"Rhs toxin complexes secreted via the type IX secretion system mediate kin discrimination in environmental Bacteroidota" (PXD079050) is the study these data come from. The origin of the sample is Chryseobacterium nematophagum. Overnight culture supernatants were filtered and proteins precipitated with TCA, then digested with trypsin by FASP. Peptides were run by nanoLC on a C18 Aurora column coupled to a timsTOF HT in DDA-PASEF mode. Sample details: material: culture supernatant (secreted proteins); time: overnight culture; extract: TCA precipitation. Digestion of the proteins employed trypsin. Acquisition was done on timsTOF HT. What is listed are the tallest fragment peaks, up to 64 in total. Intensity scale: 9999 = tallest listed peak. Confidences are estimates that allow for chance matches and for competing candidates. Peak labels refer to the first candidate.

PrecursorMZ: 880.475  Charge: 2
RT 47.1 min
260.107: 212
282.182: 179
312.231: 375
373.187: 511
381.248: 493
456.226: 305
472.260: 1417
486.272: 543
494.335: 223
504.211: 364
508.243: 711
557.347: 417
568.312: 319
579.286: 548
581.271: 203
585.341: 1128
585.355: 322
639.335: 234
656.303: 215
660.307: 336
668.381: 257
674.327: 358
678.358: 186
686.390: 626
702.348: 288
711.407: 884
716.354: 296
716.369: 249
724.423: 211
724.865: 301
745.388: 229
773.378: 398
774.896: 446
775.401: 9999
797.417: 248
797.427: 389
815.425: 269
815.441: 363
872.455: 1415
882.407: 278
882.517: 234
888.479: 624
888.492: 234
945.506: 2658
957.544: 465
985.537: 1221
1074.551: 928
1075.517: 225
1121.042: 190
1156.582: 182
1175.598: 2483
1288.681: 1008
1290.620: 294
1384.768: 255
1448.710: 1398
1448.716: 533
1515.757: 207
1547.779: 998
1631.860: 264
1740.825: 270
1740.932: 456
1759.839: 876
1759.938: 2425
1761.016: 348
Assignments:
260.107,VC(cam) internal
312.231,b3
381.248,IPVA internal
472.260,b4
486.272,IVC(cam)I internal
504.211,C(cam)ITE internal
508.243,y4
557.347,a5
579.286,y5
585.341,b5
668.381,b6-H2O
686.390,b6
711.407,y7-CH4SO
716.354,y13-NH3++
724.865,y13++
775.401,y7
797.427,b7-H2O
815.441,b7
872.455,b8
888.492,y8
945.506,y9
957.544,a9
985.537,b9
1074.551,y10
1175.598,y11
1288.681,y12
1448.710,y13
1547.779,y14
1759.938,precursor
Candidate: VIVC(cam)ITEGIPVADM(ox)VK
Estimated confidence: confident
Other contenders: nothing close
Elemental formula: C77H134N18O24S2; Theoretical neutral mass: 1758.9260 Da; Protein match: Succinate--CoA ligase [ADP-forming] subunit alpha (sucD, A0A3M7LBH3); Measured neutral mass: 1758.935 Da